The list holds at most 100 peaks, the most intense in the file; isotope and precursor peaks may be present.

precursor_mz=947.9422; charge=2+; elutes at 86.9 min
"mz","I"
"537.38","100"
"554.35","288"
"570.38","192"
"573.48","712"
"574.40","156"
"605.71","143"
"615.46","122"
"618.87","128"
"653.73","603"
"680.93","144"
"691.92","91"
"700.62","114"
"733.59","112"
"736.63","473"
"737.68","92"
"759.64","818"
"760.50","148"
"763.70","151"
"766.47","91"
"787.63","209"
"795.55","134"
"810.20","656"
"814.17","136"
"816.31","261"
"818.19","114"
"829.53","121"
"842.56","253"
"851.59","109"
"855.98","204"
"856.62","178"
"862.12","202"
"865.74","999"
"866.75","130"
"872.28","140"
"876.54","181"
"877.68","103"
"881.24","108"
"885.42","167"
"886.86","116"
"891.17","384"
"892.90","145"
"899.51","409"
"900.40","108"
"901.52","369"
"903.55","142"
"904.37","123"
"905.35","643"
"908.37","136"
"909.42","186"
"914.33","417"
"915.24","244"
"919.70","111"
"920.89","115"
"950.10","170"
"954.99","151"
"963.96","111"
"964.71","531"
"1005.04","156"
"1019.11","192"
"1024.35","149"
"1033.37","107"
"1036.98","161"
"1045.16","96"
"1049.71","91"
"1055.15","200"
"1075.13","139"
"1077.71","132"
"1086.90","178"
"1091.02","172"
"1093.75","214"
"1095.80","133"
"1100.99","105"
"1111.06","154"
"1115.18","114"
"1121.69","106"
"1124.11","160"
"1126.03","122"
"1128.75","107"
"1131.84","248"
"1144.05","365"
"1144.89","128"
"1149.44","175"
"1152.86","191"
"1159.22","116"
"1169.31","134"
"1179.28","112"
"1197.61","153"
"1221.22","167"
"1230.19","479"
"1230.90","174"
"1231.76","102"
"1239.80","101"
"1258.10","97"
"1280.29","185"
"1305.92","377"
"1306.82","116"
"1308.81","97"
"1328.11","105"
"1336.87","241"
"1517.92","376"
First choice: EFTPDPDEVEYPSTLR (99%)
Modifications: none
Chemical formula: C84H123N19O31
Precursor mass error: +3.5 ppm
Matched intensity: 30%
Cleavages seen: 8 of 15
Cleavage: one end was not made by the enzyme
Assigned peaks: {"573.48": "y5", "736.63": "y6", "865.74": "y7", "964.71": "y8", "1093.75": "y9", "1305.92": "y11", "653.73": "y11²⁺", "1517.92": "y13", "759.64": "y13²⁺", "810.20": "y14²⁺", "574.40": "y5 isotope", "737.68": "y6 isotope", "866.75": "y7 isotope", "1306.82": "y11 isotope"}

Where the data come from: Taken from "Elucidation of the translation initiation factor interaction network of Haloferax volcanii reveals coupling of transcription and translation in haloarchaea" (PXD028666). Source species: Haloferax volcanii. Nickel-chelating Sepharose affinity eluates dialyzed, trypsin digested, C18 desalted; nanoLC on 50 cm C18 column, Orbitrap Velos Pro, data-dependent CID or HCD MS/MS; Proteome Discoverer SEQUEST search. Recorded for this sample: material: cytoplasmic extract, nickel affinity eluate; extract: His6-tag co-affinity isolation, tryptic digest. The protein sample was treated with trypsin for digestion. The peptide ions were fragmented by CID; the mass spectrometer was LTQ Orbitrap Velos. MS2 resolution: low (0.5 m/z tolerance).